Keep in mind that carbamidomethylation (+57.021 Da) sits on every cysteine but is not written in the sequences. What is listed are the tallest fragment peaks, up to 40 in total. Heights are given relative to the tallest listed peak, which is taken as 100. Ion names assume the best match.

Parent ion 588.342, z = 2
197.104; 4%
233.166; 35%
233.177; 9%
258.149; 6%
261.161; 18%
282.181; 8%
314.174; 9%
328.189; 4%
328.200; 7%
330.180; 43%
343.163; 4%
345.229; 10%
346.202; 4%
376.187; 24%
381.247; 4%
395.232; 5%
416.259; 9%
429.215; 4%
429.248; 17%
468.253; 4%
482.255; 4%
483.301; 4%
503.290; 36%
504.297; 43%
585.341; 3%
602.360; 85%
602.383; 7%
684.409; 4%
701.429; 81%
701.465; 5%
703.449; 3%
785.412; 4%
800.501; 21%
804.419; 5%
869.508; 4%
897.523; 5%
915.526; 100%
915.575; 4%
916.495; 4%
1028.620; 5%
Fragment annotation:
y3 +LGR	345.229
y4 +A	416.259
y5 +S	503.290
y6 +V	602.360
y7 +V	701.429
y8 +V	800.501
y9 +S[Formyl]	915.526
y10 +L	1028.620
b2 +FL	261.161
b3 +S[Formyl]	376.187
y3-NH3	328.200
y6-NH3	585.341
y7-NH3	684.409
y9-H2O	897.523
a2	233.166
int S[Formyl]VV	314.174
int LS[Formyl]V	328.189
Assignment: FLS[Formyl]VVVSALGR, probability 90%
Formula: C54H90N14O15
Monoisotopic mass: 1174.6710 Da
Matched intensity: 70%
Bond coverage: 8 of 10
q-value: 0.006
Observed mass: 1174.669 Da
Residues the ladder does not order: L9-R11

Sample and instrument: The digesting enzyme was trypsin. Data were collected on timsTOF Pro.